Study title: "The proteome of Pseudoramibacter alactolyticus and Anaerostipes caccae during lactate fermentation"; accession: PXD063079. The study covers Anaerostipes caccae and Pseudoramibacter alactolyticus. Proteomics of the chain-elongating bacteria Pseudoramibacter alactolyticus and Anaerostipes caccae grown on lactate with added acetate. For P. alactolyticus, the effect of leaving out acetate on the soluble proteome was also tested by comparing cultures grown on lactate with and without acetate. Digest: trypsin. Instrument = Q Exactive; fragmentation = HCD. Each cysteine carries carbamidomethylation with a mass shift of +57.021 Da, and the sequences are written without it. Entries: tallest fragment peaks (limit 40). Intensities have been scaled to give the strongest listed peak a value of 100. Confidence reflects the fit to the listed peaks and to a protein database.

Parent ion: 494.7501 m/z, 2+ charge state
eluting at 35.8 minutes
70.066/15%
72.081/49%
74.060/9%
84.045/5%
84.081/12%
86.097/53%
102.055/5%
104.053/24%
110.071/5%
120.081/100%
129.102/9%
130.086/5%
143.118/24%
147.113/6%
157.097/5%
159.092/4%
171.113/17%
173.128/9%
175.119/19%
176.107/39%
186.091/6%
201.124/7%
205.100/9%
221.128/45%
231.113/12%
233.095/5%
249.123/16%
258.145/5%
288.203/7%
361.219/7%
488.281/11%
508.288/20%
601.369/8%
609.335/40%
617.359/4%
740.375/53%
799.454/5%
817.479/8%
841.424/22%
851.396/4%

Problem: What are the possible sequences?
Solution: FTMTFSVR
How sure: 99%

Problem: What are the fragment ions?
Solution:
72.081,V immonium
74.060,T immonium
104.053,M immonium
120.081,F immonium
175.119,y1
205.100,internal TM-CO
221.128,a2
231.113,b2-H2O
233.095,internal TM
249.123,b2
361.219,y3
508.288,y4
609.335,y5
740.375,y6
841.424,y7

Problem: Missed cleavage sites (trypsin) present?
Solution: Missed cleavages: none.

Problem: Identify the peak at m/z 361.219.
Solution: m/z 361.219 represents y3, namely the last 3 residues (SVR), charge 1+.

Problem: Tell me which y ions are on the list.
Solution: y1, y3, y4, y5, y6 and y7.